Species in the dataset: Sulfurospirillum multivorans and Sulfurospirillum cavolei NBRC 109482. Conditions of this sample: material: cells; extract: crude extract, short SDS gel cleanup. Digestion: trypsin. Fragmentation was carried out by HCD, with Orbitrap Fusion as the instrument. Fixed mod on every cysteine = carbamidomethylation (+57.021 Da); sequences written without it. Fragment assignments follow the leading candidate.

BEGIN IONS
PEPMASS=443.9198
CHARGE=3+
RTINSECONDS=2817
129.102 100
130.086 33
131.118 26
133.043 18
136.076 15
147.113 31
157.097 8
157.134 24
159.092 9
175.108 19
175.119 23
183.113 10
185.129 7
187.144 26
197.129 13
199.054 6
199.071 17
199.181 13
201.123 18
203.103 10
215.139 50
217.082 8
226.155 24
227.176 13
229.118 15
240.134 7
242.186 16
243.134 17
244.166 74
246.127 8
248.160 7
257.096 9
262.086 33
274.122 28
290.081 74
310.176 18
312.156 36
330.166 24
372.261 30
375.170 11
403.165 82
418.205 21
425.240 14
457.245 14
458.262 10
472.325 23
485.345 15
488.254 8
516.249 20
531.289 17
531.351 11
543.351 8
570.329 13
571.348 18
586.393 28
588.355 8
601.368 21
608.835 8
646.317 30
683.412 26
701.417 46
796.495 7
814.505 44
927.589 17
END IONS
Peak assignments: 129.102 (y(1)-H2O); 130.086 (y(1)-NH3); 133.043 (imm. C(cam)); 147.113 (y(1)); 226.155 (y(2)-H2O); 244.166 (y(2)); 246.127 (a(2)); 274.122 (b(2)); 312.156 (int LDT-H2O); 330.166 (int LDT); 372.261 (y(3)); 375.170 (a(3)); 403.165 (b(3)); 458.262 (int DTLK); 485.345 (y(4)); 488.254 (a(4)); 516.249 (b(4)); 586.393 (y(5)); 608.835 (y(10)²⁺); 683.412 (y(6)-H2O); 701.417 (y(6)); 796.495 (y(7)-H2O); 814.505 (y(7)); 927.589 (y(8))
First choice: ICEILDTLKPK - 0.99
Modifications: only the fixed ones | Theoretical neutral mass: 1328.7374 Da | Matched intensity: 51% | Bonds covered: 10 of 10 | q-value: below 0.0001 | From protein: dTDP-glucose 4,6-dehydratase (rfbB1, A0AA86AMZ8) | Residues: 271-281 | Protein's organism: Sulfurospirillum multivorans | Observed mass: 1328.738 Da